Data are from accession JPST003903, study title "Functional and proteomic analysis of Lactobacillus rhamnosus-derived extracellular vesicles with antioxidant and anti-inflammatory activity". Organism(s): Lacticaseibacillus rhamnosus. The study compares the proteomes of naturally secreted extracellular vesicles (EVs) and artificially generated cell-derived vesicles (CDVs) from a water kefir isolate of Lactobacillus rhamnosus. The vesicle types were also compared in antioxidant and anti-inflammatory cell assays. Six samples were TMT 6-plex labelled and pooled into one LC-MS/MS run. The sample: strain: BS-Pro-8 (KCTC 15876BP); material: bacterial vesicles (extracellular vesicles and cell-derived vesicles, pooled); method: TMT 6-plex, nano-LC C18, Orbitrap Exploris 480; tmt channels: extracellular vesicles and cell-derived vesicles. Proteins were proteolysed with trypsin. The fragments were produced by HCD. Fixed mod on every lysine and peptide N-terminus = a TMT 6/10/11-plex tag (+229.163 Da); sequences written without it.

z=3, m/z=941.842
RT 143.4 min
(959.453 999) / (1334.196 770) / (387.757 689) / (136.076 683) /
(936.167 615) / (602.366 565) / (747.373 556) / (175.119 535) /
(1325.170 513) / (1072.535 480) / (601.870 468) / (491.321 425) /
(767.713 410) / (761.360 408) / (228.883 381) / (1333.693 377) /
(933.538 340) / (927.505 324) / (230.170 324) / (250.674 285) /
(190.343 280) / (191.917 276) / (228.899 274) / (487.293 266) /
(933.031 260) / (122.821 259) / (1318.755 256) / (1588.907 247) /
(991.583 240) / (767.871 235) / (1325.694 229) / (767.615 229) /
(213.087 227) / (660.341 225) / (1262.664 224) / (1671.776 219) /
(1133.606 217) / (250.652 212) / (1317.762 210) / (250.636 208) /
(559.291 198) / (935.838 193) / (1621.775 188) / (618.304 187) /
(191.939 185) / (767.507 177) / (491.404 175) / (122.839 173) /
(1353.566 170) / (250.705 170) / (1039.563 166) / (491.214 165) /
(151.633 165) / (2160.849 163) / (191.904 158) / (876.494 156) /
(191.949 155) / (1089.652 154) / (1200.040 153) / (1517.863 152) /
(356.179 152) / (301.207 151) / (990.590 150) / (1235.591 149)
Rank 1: AEETSPDLYASIDLVTDKLER
Chance of being right: 99%
Mods: only the fixed ones
Chemical formula: C118[13C]8H205N27[15N]2O43
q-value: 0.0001
From protein: Ribosome hibernation promoting factor (raiA, A0A0D6UBL9)
Taxon: Lacticaseibacillus rhamnosus
Neutral mass: 2822.504 Da
Peaks accounted for: 175.119: y1, 387.757: y4^2, 990.590: y6, 1089.652: y7, 601.870: y8^2, 1317.762: y9, 1517.863: y11, 1588.907: y12, 876.494: y13^2, 933.031: y14^2, 301.207: b1, 559.291: b3, 660.341: b4, 747.373: b5, 959.453: b7, 1072.535: b8, 1235.591: b9, 1621.775: b13, 935.838: precursor-18^3, 936.167: precursor-17^3, 136.076: imm(Y), 230.170: cleaved tag, 602.366: y8^2+i, 933.538: y14^2+i, 1318.755: y9+i